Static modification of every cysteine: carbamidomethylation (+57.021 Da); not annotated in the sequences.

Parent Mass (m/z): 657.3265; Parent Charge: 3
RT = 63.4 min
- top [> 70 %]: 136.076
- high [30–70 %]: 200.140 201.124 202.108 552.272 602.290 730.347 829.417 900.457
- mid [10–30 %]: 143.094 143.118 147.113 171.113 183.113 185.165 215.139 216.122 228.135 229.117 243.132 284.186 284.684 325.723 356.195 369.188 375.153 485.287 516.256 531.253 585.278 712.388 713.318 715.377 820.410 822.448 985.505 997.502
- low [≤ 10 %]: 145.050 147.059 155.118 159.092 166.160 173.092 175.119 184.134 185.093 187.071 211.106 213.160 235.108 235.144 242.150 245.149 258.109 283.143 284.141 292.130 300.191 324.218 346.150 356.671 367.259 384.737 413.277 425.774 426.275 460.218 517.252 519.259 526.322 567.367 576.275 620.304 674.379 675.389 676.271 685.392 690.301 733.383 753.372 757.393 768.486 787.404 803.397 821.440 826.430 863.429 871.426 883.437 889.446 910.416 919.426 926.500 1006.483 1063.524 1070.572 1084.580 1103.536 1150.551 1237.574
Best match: NIQYTISSYAVQARPSGD (0.99)
Molecular formula: C85H132N24O30
Theoretical neutral mass: 1968.9541 Da
Error: +1.8 ppm
Share of listed intensity explained: 50%
Bonds covered: 13 of 17
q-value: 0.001
From protein: Ribulose bisphosphate carboxylase small subunit (rbcS, P24395)
Location: 120-137
Protein's organism: Ectocarpus siliculosus
Stretches of unproven order: N1-I2, P15-D18
Peak labels: Y immonium at 136.08 | AV-CO internal at 143.12 | AV internal at 171.11 | IS-H2O internal at 183.11 | PS internal at 185.09 | a2 at 200.14 | IS internal at 201.12 | b2-NH3 at 211.11 | TI internal at 215.14 | b2 at 228.14 | YA internal at 235.11 | IQ internal at 242.15 | QY internal at 292.13 | b3 at 356.20 | y7-H2O^2 at 356.67 | y4 at 375.15 | b4 at 519.26 | y5 at 531.25 | y6 at 602.29 | b5 at 620.30 | y7-NH3 at 713.32 | b6-H2O at 715.38 | y7 at 730.35 | b6 at 733.38 | b7-NH3 at 803.40 | b7 at 820.41 | y8 at 829.42 | y9-NH3 at 883.44 | b8-H2O at 889.45 | y9 at 900.46 | y10 at 1063.52 | y11 at 1150.55 | y12 at 1237.57

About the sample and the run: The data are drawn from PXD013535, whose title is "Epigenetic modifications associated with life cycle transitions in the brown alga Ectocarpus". The sample is from Ectocarpus siliculosus. Sample details: strain: Ec32; material: histones from isolated nuclei; extract: acid-extracted histones, SDS-PAGE gel band, protease digest. Proteins were subjected to digestion with trypsin. Which instrument and fragmentation? Q Exactive HF-X and HCD.